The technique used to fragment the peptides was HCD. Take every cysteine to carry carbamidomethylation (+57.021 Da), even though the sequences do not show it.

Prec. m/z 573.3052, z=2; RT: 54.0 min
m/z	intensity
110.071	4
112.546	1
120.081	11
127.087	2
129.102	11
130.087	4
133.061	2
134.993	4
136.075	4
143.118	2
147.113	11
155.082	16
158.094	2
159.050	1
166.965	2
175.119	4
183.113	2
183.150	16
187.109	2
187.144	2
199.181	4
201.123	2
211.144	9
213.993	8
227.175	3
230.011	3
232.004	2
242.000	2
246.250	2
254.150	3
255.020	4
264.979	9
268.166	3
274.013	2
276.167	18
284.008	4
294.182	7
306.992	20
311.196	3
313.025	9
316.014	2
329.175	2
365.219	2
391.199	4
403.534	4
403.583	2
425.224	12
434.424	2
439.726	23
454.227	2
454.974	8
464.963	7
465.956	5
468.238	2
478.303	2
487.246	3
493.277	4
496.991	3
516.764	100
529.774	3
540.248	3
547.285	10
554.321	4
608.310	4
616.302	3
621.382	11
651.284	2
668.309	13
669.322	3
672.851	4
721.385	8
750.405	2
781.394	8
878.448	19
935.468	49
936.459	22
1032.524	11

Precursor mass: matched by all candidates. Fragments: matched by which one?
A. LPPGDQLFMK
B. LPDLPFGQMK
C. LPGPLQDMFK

LPGPLQDMFK, choice C.

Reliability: high
Ions assigned: 147.113: y1, 294.182: y2, 425.224: y3, 540.248: y4, 668.309: y5, 781.394: y6, 391.199: y6++, 878.448: y7, 439.726: y7++, 935.468: y8, 468.238: y8++, 1032.524: y9, 516.764: y9++, 211.144: b2, 268.166: b3, 365.219: b4, 478.303: b5, 721.385: b7, 129.102: y1-H2O, 130.087: y1-NH3, 651.284: y5-NH3, 183.150: a2, 127.087: internal-PG-CO, 155.082: internal-PG, 493.277: internal-PGPLQ, 120.081: immonium F